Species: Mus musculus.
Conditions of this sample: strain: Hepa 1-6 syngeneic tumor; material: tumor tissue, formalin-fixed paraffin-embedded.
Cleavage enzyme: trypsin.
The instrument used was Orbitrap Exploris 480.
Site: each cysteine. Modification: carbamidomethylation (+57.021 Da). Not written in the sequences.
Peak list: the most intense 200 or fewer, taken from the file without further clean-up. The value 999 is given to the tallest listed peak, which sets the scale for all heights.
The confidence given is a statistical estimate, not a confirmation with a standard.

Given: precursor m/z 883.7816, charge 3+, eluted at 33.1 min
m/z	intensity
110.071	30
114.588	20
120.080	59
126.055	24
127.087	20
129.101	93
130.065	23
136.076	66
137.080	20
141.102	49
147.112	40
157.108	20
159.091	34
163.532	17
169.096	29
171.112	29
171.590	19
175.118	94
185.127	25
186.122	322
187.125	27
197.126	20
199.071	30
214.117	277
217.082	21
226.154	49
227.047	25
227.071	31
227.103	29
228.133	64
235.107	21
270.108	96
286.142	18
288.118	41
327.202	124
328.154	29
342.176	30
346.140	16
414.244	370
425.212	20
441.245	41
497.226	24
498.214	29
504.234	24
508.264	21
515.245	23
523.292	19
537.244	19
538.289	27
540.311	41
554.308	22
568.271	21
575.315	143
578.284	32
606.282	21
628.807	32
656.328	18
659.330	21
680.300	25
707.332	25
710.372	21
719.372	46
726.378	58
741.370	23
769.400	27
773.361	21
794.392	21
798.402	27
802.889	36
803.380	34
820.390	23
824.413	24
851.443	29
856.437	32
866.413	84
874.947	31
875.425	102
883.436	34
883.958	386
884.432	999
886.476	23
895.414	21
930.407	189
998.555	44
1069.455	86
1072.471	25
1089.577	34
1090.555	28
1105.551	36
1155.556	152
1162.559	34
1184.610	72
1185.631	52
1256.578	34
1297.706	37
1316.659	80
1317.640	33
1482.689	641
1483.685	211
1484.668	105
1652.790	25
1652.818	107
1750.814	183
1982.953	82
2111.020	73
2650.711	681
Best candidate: NVINVQTDLGIPETPKPSCGDPAAR (firm)
Modifications: only the fixed ones
Elemental formula: C112H185N33O39S
Neutral mass: 2648.323 Da
Order taken from the database: N1-V2, Q6-L9, P12-E13, P15-K16, P17-D21, P22-A24
Interpreted peaks: 157.108 (y1-18), 175.118 (y1), 186.122 (a2), 187.125 (a2 isotope), 214.117 (b2), 270.108 (internal GDP), 327.202 (b3), 342.176 (internal NVQ), 414.244 (y4), 441.245 (b4), 523.292 (b5-17), 540.311 (b5), 568.271 (y6-18), 578.284 (y11^2), 628.807 (y12^2), 798.402 (y15^2), 874.947 (y17-17^2), 930.407 (y9), 1155.556 (y11), 1256.578 (y12), 1482.689 (y14), 1483.685 (y14 isotope), 1652.818 (y16)